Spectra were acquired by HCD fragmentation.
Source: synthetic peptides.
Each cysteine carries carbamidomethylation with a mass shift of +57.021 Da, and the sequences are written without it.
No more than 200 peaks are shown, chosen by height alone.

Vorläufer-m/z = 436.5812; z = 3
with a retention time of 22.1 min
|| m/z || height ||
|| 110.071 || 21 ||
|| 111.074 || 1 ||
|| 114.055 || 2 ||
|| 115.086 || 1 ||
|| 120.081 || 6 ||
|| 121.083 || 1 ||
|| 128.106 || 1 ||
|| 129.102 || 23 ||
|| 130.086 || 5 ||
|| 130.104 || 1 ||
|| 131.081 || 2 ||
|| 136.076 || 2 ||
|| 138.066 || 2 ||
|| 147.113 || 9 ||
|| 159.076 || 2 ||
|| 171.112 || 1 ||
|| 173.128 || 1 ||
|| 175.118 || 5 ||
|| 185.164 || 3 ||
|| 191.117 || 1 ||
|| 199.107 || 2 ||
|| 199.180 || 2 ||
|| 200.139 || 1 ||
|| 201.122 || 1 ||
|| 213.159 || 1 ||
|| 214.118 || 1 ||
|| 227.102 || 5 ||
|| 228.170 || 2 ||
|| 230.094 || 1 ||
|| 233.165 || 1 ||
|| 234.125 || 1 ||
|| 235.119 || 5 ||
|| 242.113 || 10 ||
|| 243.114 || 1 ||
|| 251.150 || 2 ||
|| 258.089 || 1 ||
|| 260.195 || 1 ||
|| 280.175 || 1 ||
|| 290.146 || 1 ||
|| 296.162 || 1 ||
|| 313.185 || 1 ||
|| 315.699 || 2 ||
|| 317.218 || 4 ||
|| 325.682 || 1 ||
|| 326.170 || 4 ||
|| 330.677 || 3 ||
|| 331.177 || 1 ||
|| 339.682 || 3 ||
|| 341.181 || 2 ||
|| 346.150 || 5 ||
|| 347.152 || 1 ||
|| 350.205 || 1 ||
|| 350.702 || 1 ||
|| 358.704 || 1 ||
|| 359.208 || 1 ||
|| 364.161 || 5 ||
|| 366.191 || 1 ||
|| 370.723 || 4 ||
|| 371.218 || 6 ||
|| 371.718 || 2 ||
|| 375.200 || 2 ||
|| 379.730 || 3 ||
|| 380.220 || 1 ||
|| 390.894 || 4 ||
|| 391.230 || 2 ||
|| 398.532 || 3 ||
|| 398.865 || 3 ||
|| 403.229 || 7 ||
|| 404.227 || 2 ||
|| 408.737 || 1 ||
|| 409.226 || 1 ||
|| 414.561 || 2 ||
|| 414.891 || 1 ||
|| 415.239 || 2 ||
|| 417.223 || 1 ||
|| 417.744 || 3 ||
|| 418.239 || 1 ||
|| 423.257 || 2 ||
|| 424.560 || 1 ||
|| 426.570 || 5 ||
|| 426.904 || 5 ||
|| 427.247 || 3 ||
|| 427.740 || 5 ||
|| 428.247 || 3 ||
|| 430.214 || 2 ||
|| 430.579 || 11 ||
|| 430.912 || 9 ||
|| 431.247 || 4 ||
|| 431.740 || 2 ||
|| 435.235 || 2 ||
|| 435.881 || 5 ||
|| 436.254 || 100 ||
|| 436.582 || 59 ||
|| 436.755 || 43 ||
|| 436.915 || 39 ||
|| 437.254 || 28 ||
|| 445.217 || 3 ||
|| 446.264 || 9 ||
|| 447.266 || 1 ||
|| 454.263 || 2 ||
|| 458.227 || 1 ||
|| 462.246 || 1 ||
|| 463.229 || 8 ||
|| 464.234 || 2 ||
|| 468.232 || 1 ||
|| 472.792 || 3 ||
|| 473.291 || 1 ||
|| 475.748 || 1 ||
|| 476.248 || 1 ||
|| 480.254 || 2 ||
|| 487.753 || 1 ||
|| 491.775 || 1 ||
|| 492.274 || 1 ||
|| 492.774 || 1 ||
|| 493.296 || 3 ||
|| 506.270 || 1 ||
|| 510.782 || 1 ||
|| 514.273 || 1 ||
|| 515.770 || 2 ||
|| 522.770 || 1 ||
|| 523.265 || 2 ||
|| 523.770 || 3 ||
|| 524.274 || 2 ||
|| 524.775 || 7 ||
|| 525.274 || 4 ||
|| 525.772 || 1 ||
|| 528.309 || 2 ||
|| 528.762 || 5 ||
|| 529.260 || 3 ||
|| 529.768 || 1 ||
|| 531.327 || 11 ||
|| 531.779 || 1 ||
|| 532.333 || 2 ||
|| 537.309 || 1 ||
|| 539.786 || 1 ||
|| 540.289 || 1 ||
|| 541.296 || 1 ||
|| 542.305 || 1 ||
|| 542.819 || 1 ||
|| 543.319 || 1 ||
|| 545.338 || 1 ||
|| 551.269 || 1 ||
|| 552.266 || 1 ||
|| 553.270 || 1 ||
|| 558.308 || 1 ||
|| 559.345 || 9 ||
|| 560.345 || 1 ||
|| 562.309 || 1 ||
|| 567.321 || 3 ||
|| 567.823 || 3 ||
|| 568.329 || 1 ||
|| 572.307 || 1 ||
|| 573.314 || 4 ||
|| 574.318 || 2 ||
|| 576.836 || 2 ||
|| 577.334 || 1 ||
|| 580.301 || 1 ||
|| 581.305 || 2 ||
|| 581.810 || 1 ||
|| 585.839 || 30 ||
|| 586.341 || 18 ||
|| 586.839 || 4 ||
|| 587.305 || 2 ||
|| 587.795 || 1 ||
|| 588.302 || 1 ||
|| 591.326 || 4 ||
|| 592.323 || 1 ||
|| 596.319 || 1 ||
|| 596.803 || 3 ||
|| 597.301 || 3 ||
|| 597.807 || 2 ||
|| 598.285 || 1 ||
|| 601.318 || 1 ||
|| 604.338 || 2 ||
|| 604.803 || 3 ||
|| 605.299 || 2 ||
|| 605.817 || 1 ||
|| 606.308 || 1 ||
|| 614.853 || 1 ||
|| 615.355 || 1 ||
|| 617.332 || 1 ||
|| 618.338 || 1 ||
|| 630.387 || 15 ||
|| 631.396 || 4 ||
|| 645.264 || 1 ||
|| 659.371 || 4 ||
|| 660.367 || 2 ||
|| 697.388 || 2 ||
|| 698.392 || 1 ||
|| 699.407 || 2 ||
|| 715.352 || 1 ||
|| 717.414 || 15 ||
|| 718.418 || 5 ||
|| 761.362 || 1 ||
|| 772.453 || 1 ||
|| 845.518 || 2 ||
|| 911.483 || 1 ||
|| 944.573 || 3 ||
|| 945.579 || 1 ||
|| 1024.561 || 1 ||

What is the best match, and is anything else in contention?
HPEVKSAIEGIK - 0.99

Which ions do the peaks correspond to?
H immonium 110.071, H immonium isotope 111.074, y1-H2O 129.102, y1-NH3 130.086, y1-H2O isotope 130.104, int SA-CO 131.081, y1 147.113, int SA 159.076, int GI 171.112, int PE-CO 199.107, int PE 227.102, int VK 228.170, b2 235.119, y2 260.195, y5++ 280.175, b5++ 296.162, y6++ 315.699, y3 317.218, int PEV 326.170, b6-H2O++ 330.677, b6-H2O++ isotope 331.177, b6++ 339.682, b3-H2O 346.150, b3-H2O isotope 347.152, y7-H2O++ 350.205, y7++ 359.208, b3 364.161, b7-H2O++ 366.191, b7++ 375.200, y11+++ 390.894, y11+++ isotope 391.230, y8++ 423.257, y4-H2O 428.247, prec-H2O+++ 430.579, prec-H2O+++ isotope 430.912, prec-H2O+++ 2nd isotope 431.247, b8++ 431.740, a4 435.235, prec+++ 436.582, prec+++ isotope 436.915, prec+++ 2nd isotope 437.254, b4-H2O 445.217, y4 446.264, y4 isotope 447.266, int PEVK 454.263, b4 463.229, b4 isotope 464.234, y9++ 472.792, y9++ isotope 473.291, b9-NH3++ 487.753, b10-H2O++ 515.770, b10++ 524.775, b10++ isotope 525.274, b10++ 2nd isotope 525.772, y10-H2O++ 528.309, y10++ 537.309, int PEVKS 541.296, y5 559.345, y5 isotope 560.345, b11-H2O++ 572.307, b5-H2O 573.314, b5-H2O isotope 574.318, y11-H2O++ 576.836, y11-H2O++ isotope 577.334, y11++ 585.839, y11++ isotope 586.341, y11++ 2nd isotope 586.839, b5 591.326, b5 isotope 592.323, y6 630.387, y6 isotope 631.396, y7-H2O 699.407, y7 717.414, y7 isotope 718.418, y9 944.573, y9 isotope 945.579